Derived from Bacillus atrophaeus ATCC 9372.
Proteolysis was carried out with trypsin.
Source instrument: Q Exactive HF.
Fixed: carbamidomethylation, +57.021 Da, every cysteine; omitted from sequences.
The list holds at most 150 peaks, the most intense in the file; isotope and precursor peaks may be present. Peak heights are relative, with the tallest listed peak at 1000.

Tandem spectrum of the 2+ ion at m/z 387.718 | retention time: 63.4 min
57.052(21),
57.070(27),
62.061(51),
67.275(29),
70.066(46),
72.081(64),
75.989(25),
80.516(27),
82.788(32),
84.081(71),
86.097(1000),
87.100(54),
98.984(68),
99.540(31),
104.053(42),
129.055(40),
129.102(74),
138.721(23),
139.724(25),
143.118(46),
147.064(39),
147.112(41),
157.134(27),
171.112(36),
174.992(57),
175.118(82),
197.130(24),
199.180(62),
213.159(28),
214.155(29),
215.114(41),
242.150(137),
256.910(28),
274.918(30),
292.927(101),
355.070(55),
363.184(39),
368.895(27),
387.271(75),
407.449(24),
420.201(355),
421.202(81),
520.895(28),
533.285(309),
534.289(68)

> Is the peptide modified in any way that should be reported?
No, none.

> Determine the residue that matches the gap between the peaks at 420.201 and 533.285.
The separation is 113.084, consistent with leucine or isoleucine (L/I) at residue mass 113.084.

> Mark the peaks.
imm. L/I	86.097
y4	420.201
y5	533.285
b3	242.150
y1	175.118
y4 iso1	421.202
y5 iso1	534.289
imm. L/I iso1	87.100
int GI-CO	143.118
imm. M	104.053
y2-NH3	215.114
y3	363.184
int GI	171.112
a3	214.155

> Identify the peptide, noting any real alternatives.
AGILGMGR
Estimated probability: 98%
Alternatives: none found